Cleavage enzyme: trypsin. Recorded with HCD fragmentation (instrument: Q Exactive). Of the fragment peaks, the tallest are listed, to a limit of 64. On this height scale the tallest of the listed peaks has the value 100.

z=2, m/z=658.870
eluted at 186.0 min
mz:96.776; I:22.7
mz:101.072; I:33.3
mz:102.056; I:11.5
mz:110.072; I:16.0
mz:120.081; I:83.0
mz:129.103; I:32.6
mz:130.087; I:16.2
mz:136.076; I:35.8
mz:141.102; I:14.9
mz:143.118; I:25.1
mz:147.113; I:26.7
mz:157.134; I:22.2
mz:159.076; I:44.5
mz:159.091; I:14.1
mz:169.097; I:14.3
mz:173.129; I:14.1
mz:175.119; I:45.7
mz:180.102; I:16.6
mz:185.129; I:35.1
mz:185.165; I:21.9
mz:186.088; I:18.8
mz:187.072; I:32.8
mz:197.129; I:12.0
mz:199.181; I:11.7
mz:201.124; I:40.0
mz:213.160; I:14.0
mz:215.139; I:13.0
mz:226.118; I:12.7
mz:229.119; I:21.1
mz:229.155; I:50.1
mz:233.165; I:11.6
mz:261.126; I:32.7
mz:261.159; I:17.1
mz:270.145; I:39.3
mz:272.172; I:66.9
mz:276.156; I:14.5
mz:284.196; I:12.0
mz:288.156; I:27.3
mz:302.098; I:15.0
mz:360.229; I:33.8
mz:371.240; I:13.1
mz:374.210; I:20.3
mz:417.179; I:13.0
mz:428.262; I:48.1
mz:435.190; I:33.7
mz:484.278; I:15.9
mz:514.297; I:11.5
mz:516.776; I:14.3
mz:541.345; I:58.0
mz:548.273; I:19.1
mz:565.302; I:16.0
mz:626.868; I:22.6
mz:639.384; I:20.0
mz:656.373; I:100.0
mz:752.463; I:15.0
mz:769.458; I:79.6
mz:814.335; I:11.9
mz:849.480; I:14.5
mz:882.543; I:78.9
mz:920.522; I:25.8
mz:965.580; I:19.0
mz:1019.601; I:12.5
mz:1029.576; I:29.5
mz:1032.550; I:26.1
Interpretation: SSLM[+15.9949]LIDIGVPR
Assignment confidence: 99%
Mods: oxidation on M4 | Elemental formula: C57H101N15O18S | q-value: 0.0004 | Order not fixed by the main ion series: S1-L3
Peaks accounted for: 175.119 -> y1 | 270.145 -> b3-H2O | 272.172 -> y2 | 288.156 -> b3 | 371.240 -> y3 | 374.210 -> LM[+15.9949]L internal | 417.179 -> b4-H2O | 428.262 -> y4 | 435.190 -> b4 | 484.278 -> b5-CH4SO | 541.345 -> y5 | 548.273 -> b5 | 626.868 -> parent-CH4SO++ | 656.373 -> y6 | 769.458 -> y7 | 882.543 -> y8 | 965.580 -> y9-CH4SO | 1029.576 -> y9